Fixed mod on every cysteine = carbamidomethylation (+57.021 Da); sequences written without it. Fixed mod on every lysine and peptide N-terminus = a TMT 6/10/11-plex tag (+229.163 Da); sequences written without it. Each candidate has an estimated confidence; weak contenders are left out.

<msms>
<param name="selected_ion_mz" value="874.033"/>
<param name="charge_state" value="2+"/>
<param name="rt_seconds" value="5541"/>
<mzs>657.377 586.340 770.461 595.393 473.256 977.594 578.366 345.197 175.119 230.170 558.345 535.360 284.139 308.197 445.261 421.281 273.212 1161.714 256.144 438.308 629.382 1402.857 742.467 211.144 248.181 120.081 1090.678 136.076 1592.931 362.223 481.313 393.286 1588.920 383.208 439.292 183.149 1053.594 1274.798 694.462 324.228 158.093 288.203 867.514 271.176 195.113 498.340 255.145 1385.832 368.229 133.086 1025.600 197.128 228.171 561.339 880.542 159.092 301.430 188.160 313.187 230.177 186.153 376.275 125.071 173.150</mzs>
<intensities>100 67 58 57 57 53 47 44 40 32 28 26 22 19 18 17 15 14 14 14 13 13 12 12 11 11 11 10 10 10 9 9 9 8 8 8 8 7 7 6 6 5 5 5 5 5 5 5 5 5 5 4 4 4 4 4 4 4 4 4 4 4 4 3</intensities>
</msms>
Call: DQLALPWVPPLLR 99%
Modifications: only the fixed ones
Formula: C81[13C]4H136N19[15N]O19
Matched intensity: 83%
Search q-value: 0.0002
Source protein: Coiled-coil domain-containing protein 22 (Ccdc22, Q9JIG7)
Residues the ladder does not order: P10-L11
Labelled peaks: {"175.119": "y(1)", "288.203": "y(2)", "498.340": "y(4)", "595.393": "y(5)", "694.462": "y(6)", "880.542": "y(7)", "977.594": "y(8)", "1090.678": "y(9)", "1161.714": "y(10)", "1274.798": "y(11)", "1402.857": "y(12)", "345.197": "b(1)", "473.256": "b(2)", "586.340": "b(3)", "657.377": "b(4)", "770.461": "b(5)", "867.514": "b(6)", "1053.594": "b(7)", "158.093": "y(1)-NH3", "271.176": "y(2)-NH3", "481.313": "y(4)-NH3", "578.366": "y(5)-NH3", "1385.832": "y(12)-NH3", "445.261": "a(2)", "558.345": "a(3)", "629.382": "a(4)", "742.467": "a(5)", "1025.600": "a(7)", "183.149": "int. LP-CO", "195.113": "int. PP", "197.128": "int. VP", "211.144": "int. LP", "256.144": "int. PW-CO", "284.139": "int. PW", "308.197": "int. PPL", "313.187": "int. QLA", "324.228": "int. PLL", "383.208": "int. PWV", "421.281": "int. PPLL", "159.092": "immonium W", "230.170": "cleaved tag"}

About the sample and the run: The sample analysed here came from Mus musculus. The sample: run type: fraction series; material: hippocampus; time: 12 months of age; extract: RIPA-insoluble fraction (8 M urea, 2% SDS); tmt mix: wild type and N40K transgenic; fraction: 33. Proteolytic enzyme: trypsin. Tandem mass spectra were obtained on Q Exactive HF by means of HCD fragmentation.